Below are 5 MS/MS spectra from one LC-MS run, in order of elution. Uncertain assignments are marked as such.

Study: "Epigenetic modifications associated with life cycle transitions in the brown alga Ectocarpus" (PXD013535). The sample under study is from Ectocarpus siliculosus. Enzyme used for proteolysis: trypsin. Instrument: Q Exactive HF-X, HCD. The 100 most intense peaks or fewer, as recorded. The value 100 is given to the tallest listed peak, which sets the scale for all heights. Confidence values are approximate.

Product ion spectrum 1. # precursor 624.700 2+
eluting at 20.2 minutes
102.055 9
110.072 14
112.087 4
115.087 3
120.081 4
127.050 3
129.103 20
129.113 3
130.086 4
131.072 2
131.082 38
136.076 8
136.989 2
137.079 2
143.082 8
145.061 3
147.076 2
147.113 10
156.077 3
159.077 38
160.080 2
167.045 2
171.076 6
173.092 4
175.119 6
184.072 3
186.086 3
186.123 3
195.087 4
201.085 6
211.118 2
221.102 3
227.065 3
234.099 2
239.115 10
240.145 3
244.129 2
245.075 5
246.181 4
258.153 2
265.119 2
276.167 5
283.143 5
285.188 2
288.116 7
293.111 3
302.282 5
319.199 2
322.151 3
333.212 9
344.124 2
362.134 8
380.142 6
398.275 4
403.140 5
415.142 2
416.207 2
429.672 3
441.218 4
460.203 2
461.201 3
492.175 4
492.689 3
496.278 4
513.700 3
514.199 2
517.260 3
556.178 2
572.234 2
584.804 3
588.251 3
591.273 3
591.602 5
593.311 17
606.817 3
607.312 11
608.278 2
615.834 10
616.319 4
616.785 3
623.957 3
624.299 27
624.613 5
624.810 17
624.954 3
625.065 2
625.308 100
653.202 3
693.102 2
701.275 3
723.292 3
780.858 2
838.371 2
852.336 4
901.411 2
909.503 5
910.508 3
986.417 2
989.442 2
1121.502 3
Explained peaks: -
Possible sequences: unassigned

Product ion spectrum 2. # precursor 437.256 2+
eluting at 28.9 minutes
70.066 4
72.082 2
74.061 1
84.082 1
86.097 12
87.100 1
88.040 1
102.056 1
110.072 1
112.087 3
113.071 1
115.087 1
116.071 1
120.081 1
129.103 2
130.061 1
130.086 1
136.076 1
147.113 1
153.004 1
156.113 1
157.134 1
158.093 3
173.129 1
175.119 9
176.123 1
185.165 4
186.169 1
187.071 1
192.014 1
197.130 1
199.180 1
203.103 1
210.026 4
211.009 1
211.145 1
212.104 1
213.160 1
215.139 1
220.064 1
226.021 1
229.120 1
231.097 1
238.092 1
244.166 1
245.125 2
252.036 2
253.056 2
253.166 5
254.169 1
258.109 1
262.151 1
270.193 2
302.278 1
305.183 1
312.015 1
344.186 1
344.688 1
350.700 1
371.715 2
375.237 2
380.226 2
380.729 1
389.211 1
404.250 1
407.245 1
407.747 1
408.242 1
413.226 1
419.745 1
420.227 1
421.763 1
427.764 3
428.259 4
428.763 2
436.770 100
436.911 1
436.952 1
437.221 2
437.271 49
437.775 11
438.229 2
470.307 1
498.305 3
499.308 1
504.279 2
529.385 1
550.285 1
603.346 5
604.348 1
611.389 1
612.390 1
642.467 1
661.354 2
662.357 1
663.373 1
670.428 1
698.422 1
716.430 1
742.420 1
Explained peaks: 86.10 = imm. L/I; 185.17 = a2; 72.08 = imm. V; 129.10 = y1-H2O; 661.35 = y7; 88.04 = imm. D; 84.08 = imm. K-NH3; 147.11 = y1; 305.18 = y3; 213.16 = b2; 258.11 = int DAA; 74.06 = imm. T; 130.09 = y1-NH3; 87.10 = imm. L/I isotope; 404.25 = y4; 662.36 = y7 isotope; 186.17 = a2 isotope
Possible sequences:
1. LVDAAVGTK | 60%

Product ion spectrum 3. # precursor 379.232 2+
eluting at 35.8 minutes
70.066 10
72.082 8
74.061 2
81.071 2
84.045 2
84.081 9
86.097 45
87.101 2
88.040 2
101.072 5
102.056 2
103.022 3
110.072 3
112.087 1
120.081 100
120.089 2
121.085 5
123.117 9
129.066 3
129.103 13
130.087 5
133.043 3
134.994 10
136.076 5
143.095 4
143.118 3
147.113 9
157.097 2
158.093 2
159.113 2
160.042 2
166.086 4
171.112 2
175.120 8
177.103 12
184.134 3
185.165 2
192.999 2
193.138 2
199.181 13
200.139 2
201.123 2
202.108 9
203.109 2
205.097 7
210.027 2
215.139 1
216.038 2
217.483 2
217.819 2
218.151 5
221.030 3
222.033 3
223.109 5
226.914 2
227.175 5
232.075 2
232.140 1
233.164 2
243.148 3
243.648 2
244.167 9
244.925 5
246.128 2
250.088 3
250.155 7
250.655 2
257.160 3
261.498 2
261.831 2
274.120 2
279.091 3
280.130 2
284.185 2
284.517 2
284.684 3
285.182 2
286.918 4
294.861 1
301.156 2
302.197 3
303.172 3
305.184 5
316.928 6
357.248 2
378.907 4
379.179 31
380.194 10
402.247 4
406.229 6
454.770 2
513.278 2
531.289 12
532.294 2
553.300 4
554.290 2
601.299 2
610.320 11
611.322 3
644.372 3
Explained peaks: 86.10 = imm. L/I; 199.18 = a2; 531.29 = y5; 175.12 = y1; 72.08 = imm. V; 227.18 = b2; 402.25 = y4; 644.37 = y6; 303.17 = y3; 532.29 = y5 isotope; 84.05 = imm. E-H2O; 87.10 = imm. L/I isotope; 102.06 = imm. E; 158.09 = y1-NH3; 513.28 = y5-H2O; 232.14 = y2; 112.09 = imm. R-NH3
Possible sequences:
1. LLEVAGR | 75%
2. LLELGGR | 15%
More than one peptide fits the precursor and some of the fragments.
Likely interfering peptide: FGFTSAK, 2+, precursor 379.20. Ions: 147.11 = y1; 205.10 = b2; 218.15 = y2; 305.18 = y3; 406.23 = y4; 553.30 = y5; 610.32 = y6

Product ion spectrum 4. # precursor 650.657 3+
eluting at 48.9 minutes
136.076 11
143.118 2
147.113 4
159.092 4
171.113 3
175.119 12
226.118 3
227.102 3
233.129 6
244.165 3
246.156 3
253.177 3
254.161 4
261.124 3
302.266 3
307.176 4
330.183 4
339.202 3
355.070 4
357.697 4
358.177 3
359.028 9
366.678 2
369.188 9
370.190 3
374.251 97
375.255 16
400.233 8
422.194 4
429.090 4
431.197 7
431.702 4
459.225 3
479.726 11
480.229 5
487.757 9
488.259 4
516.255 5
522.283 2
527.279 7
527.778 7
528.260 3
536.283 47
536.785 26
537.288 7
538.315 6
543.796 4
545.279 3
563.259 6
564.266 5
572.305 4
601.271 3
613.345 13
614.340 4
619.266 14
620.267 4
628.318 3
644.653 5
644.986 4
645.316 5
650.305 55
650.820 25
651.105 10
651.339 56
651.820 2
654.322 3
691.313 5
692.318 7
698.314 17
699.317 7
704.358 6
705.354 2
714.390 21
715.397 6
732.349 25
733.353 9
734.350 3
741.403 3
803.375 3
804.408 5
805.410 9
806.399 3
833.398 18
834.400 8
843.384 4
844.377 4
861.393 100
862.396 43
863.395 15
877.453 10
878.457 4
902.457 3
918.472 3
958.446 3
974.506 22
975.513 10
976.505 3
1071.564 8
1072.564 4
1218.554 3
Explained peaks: -
Possible sequences: not identified

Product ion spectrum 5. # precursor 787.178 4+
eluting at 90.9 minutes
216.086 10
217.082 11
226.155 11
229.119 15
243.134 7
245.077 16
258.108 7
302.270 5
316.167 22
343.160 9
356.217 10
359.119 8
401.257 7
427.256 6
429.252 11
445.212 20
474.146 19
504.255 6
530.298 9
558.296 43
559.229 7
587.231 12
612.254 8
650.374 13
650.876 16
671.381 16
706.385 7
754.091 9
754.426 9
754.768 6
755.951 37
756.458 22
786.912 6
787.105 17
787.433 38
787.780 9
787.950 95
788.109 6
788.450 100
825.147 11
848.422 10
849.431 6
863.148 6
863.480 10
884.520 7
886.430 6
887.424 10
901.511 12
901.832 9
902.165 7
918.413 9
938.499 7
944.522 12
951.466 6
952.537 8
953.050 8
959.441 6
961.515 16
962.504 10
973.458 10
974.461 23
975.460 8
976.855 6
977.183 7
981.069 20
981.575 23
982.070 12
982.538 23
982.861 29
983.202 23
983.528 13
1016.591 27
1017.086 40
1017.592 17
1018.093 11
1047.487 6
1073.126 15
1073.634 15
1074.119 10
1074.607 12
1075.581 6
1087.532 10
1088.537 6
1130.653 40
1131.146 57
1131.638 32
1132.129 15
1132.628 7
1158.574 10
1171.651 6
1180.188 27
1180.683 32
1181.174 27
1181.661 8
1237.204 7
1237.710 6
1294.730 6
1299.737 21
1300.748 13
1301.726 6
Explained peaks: 1131.15 = y21^2 isotope; 1017.09 = y19^2 isotope; 1130.65 = y21^2; 1180.68 = y22^2 isotope; 1180.19 = y22^2; 1016.59 = y19^2; 982.54 = y27^3; 981.58 = y18^2 isotope; 1299.74 = y12; 981.07 = y18^2; 474.15 = int DEND; 1017.59 = y19^2 2nd isotope; 650.88 = y12^2 isotope; 961.52 = y9; 1073.63 = y20^2 isotope; 1073.13 = y20^2; 1300.75 = y12 isotope; 650.37 = y12^2; 1074.61 = y10; 982.07 = y18^2 2nd isotope; 1018.09 = y19^2 3rd isotope; 863.48 = y24^3 isotope; 962.50 = b26^3; 848.42 = y8; 343.16 = int NDL; 754.43 = y21^3 isotope; 754.09 = y21^3; 359.12 = int DEN; 559.23 = b5; 863.15 = y24^3; 886.43 = b8; 504.26 = y5; 1171.65 = y22-NH3^2; 849.43 = y8 isotope
Possible sequences:
1. SLDENDLVDIAGHILLQPKILSEKWGGGK | 99%
Formula: C141H229N37O44
Theoretical neutral mass: 3144.6819 Da
Backbone bonds with an ion: 13 of 28